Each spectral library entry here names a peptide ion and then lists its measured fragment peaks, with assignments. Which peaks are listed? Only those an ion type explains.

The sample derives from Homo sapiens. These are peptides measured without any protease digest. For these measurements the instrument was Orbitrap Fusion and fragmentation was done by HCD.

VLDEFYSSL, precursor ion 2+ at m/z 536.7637
- 84.044 (3) [immonium E-H2O]
- 86.096 (100) [immonium L/I]
- 88.039 (2) [immonium D]
- 102.055 (4) [immonium E]
- 120.081 (27) [immonium F]
- 132.102 (69) [y1]
- 136.076 (38) [immonium Y]
- 147.076 (6) [SS-CO internal]
- 175.071 (14) [SS internal]
- 185.165 (28) [a2]
- 201.124 (13) [y2-H2O]
- 213.160 (16) [b2]
- 217.082 (6) [DE-CO internal]
- 219.134 (55) [y2]
- 229.119 (10) [LD internal]
- 233.092 (4) [YS-H2O internal]
- 245.077 (26) [DE internal]
- 249.124 (3) [EF-CO internal]
- 251.103 (4) [YS internal]
- 277.119 (6) [EF internal]
- 283.144 (8) [FY-CO internal]
- 288.156 (5) [y3-H2O]
- 306.166 (24) [y3]
- 311.139 (4) [FY internal]
- 328.187 (12) [b3]
- 358.161 (7) [LDE internal]
- 380.160 (2) [FYS-H2O internal]
- 392.146 (23) [DEF internal]
- 398.172 (2) [FYS internal]
- 422.171 (2) [EFY-H2O internal]
- 429.236 (3) [a4]
- 440.182 (3) [EFY internal]
- 451.220 (3) [y4-H2O]
- 457.230 (11) [b4]
- 469.230 (16) [y4]
- 505.230 (5) [LDEF internal]
- 527.759 (10) [p-H2O++]
- 555.209 (6) [DEFY internal]
- 576.304 (5) [a5]
- 604.299 (19) [b5]
- 616.299 (7) [y5]
- 739.365 (4) [a6]
- 749.349 (2) [b6-H2O]
- 767.361 (27) [b6]
- 836.382 (13) [b7-H2O]
- 842.359 (3) [y7-H2O]
- 854.392 (14) [b7]
- 860.367 (5) [y7]
- 923.414 (18) [b8-H2O]
- 941.425 (15) [b8]
Estimated probability: 0.99

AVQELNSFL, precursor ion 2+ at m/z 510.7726
- 86.096 (17) [immonium L/I]
- 87.055 (2) [immonium N]
- 101.071 (3) [immonium Q]
- 120.081 (100) [immonium F]
- 132.102 (12) [y1]
- 143.118 (7) [a2]
- 171.113 (3) [b2]
- 279.171 (3) [y2]
- 299.172 (3) [b3]
- 428.215 (4) [b4]
- 480.247 (3) [y4]
- 541.299 (4) [b5]
- 655.342 (2) [b6]
- 724.363 (2) [b7-H2O]
- 742.375 (6) [b7]
- 872.419 (2) [b8-NH3]
- 889.442 (3) [b8]
Estimated probability: 0.99

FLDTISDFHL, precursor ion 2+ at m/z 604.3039
- 86.096 (33) [immonium L/I]
- 110.071 (32) [immonium H]
- 120.081 (100) [immonium F]
- 132.102 (2) [y1]
- 173.128 (10) [IS-CO internal]
- 187.144 (4) [TI-CO internal]
- 189.087 (3) [DT-CO internal]
- 201.123 (7) [IS internal]
- 215.139 (3) [TI internal]
- 217.082 (5) [DT internal]
- 229.118 (5) [LD internal]
- 233.165 (76) [a2]
- 251.150 (5) [y2-H2O]
- 257.140 (3) [FH-CO internal]
- 261.160 (30) [b2]
- 269.161 (30) [y2]
- 285.135 (12) [FH internal]
- 312.156 (7) [LDT-H2O internal]
- 330.167 (3) [LDT internal]
- 376.187 (14) [b3]
- 416.230 (16) [y3]
- 459.225 (4) [b4-H2O]
- 477.234 (10) [b4]
- 487.195 (4) [SDFH internal]
- 531.257 (8) [y4]
- 572.307 (6) [b5-H2O]
- 590.318 (9) [b5]
- 595.298 (16) [p-H2O++]
- 600.280 (5) [y5-H2O]
- 618.288 (47) [y5]
- 731.372 (16) [y6]
- 832.419 (20) [y7]
- 929.435 (10) [y8-H2O]
- 947.446 (90) [y8]
- 1060.529 (7) [y9]
Estimated probability: 0.99

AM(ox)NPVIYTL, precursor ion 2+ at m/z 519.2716
- 86.096 (100) [immonium L/I]
- 132.102 (48) [y1]
- 136.076 (83) [immonium Y]
- 155.082 (7) [b2-CH4SO]
- 215.139 (12) [y2-H2O]
- 219.080 (22) [b2]
- 233.150 (83) [y2]
- 269.125 (7) [b3-CH4SO]
- 310.214 (8) [PVI internal]
- 311.172 (19) [NPV internal]
- 333.123 (25) [b3]
- 378.203 (15) [y3-H2O]
- 396.214 (52) [y3]
- 424.257 (7) [NPVI internal]
- 491.288 (9) [y4-H2O]
- 509.298 (11) [y4]
- 510.266 (57) [p-H2O++]
- 512.218 (12) [b5-NH3]
- 529.245 (34) [b5]
- 578.330 (7) [b6-CH4SO]
- 614.333 (6) [a6]
- 625.303 (37) [b6-NH3]
- 642.329 (71) [b6]
- 741.393 (5) [b7-CH4SO]
- 777.398 (5) [a7]
- 788.365 (17) [b7-NH3]
- 801.451 (6) [y7-H2O]
- 805.392 (51) [b7]
- 888.428 (12) [b8-H2O]
- 906.438 (25) [b8]
Estimated probability: 0.99

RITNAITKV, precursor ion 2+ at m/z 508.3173
- 84.081 (100) [immonium K-NH3]
- 86.096 (63) [immonium L/I]
- 101.107 (4) [immonium K]
- 112.087 (5) [immonium R-NH3]
- 118.086 (3) [y1]
- 229.155 (7) [y2-NH3]
- 246.181 (28) [y2]
- 253.166 (4) [b2-NH3]
- 287.135 (4) [TNA internal]
- 347.229 (14) [y3]
- 371.241 (5) [b3]
- 385.730 (10) [b7++]
- 440.771 (8) [b8-H2O++]
- 457.288 (6) [a4]
- 468.256 (6) [b4-NH3]
- 485.283 (34) [b4]
- 499.312 (11) [p-H2O++]
- 499.807 (6) [p-NH3++]
- 528.326 (60) [a5]
- 539.294 (8) [b5-NH3]
- 556.321 (72) [b5]
- 641.410 (63) [a6]
- 652.377 (3) [b6-NH3]
- 669.405 (74) [b6]
- 742.457 (30) [a7]
- 752.441 (16) [b7-H2O]
- 770.452 (67) [b7]
- 898.548 (9) [b8]
Estimated probability: 0.99